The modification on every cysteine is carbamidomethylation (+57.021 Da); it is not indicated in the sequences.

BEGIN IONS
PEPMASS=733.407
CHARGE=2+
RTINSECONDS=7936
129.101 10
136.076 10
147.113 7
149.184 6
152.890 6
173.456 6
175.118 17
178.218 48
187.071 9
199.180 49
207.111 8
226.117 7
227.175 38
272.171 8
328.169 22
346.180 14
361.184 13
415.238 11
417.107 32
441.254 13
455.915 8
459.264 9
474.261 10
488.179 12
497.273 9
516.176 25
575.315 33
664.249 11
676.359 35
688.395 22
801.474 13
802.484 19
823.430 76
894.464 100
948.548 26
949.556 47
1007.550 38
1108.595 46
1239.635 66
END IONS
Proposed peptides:
1. LIMTLAFTTLGER [confident]
Modifications: none
Chemical formula: C66H112N16O19S
Theoretical neutral mass: 1464.8010 Da
Bond coverage: 10 of 12
Order taken from the database: G11-E12
Interpreted peaks: 894.46 is y8, 823.43 is y7, 1239.64 is y11, 199.18 is a2, 1108.60 is y10, 227.18 is b2, 1007.55 is y9, 676.36 is y6, 575.32 is y5, 328.17 is internal IMT-H2O, 175.12 is y1, 346.18 is internal IMT, 361.18 is y3, 441.25 is b4-H2O, 474.26 is y4, 459.26 is b4, 187.07 is internal GE

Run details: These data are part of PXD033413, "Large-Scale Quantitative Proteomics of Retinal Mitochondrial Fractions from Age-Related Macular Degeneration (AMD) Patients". Derived from Homo sapiens. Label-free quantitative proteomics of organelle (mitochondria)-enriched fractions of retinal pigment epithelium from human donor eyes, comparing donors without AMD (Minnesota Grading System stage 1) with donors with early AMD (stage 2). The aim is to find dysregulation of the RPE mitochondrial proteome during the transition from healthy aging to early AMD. The sample: material: retinal pigment epithelium, organelle-enriched fraction; clinical group: early AMD (Minnesota Grading System stage 2). For digestion, trypsin was used. Instrument | Orbitrap Fusion Lumos.